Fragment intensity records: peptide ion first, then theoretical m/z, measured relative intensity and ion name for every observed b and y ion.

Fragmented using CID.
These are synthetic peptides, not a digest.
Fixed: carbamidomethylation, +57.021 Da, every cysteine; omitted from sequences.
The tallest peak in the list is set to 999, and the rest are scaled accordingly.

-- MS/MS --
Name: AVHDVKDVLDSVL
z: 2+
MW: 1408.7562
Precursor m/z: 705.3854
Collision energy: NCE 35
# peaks
Mz 308.172 Int 20 [b_3]
Mz 318.202 Int 20 [y_3]
Mz 423.199 Int 30 [b_4]
Mz 433.229 Int 20 [y_4]
Mz 489.274 Int 20 [b_9^2+]
Mz 494.290 Int 30 [y_9^2+]
Mz 522.267 Int 70 [b_5]
Mz 546.313 Int 50 [y_5]
Mz 546.788 Int 120 [b_10^2+]
Mz 590.304 Int 170 [b_11^2+]
Mz 620.333 Int 200 [y_11^2+]
Mz 639.838 Int 999 [b_12^2+]
Mz 650.362 Int 30 [b_6]
Mz 669.867 Int 30 [y_12^2+]
Mz 765.389 Int 30 [b_7]
Mz 864.457 Int 90 [b_8]
Mz 888.504 Int 30 [y_8]
Mz 977.541 Int 100 [b_9]
Mz 987.572 Int 30 [y_9]
Mz 1092.568 Int 100 [b_10]
Mz 1102.599 Int 30 [y_10]
Mz 1179.600 Int 30 [b_11]

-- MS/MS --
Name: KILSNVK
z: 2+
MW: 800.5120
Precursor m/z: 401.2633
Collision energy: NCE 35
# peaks
Mz 147.113 Int 130 [y_1]
Mz 221.655 Int 10 [b_4^2+]
Mz 224.132 Int 20 [y_4^2+]
Mz 242.186 Int 70 [b_2]
Mz 246.181 Int 20 [y_2]
Mz 328.211 Int 70 [b_6^2+]
Mz 337.216 Int 110 [y_6^2+]
Mz 355.270 Int 40 [b_3]
Mz 360.224 Int 20 [y_3]
Mz 447.256 Int 130 [y_4]
Mz 556.345 Int 20 [b_5]
Mz 560.340 Int 949 [y_5]
Mz 655.414 Int 340 [b_6]
Mz 673.424 Int 999 [y_6]

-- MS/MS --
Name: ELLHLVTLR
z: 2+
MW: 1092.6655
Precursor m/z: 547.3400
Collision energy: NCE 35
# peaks
Mz 175.119 Int 60 [y_1]
Mz 243.134 Int 110 [b_2]
Mz 244.663 Int 20 [y_4^2+]
Mz 288.203 Int 60 [y_2]
Mz 303.684 Int 10 [b_5^2+]
Mz 356.218 Int 30 [b_3]
Mz 369.735 Int 949 [y_6^2+]
Mz 389.251 Int 360 [y_3]
Mz 426.277 Int 619 [y_7^2+]
Mz 460.284 Int 10 [b_8^2+]
Mz 482.819 Int 190 [y_8^2+]
Mz 488.319 Int 819 [y_4]
Mz 493.277 Int 230 [b_4]
Mz 601.403 Int 999 [y_5]
Mz 606.361 Int 240 [b_5]
Mz 705.429 Int 140 [b_6]
Mz 738.462 Int 679 [y_6]
Mz 806.477 Int 40 [b_7]
Mz 851.546 Int 220 [y_7]
Mz 919.561 Int 40 [b_8]

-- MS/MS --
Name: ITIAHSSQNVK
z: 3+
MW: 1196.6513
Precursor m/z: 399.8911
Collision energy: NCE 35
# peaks
Mz 215.139 Int 150 [b_2]
Mz 268.663 Int 20 [b_5^2+]
Mz 331.677 Int 10 [y_6^2+]
Mz 435.725 Int 80 [y_8^2+]
Mz 492.267 Int 999 [y_9^2+]
Mz 542.791 Int 759 [y_10^2+]
Mz 662.347 Int 20 [y_6]